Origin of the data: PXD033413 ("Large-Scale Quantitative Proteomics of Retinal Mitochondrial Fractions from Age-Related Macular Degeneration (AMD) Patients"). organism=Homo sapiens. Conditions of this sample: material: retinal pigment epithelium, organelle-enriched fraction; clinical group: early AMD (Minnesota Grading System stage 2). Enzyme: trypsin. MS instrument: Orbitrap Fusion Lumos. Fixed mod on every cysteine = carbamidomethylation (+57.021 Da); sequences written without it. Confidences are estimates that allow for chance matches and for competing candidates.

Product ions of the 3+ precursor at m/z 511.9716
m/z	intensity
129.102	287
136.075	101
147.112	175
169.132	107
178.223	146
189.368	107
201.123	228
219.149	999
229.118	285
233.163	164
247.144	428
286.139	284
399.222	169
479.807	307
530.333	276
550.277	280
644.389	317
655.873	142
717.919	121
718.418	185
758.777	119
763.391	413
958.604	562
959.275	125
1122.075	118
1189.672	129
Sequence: VFVETPVKINLFK (0.90)
Mods: none
Calculated monoisotopic mass: 1532.8967 Da
Precursor error: -2.4 ppm
Share of listed intensity explained: 63%
Bond coverage: 5 of 12
Organism: Homo sapiens
Precursor neutral mass: 1532.893 Da
Peptide ends: one end was not made by the enzyme
Order taken from the database: V3-E4, P6-F12
Ion assignments: 129.102 [y1-H2O] | 147.112 [y1] | 201.123 [internal VE-CO] | 219.149 [a2] | 229.118 [internal VE] | 247.144 [b2] | 479.807 [y8++] | 530.333 [y9++] | 644.389 [y11++] | 717.919 [y12++] | 718.418 [y12++ iso1] | 958.604 [y8]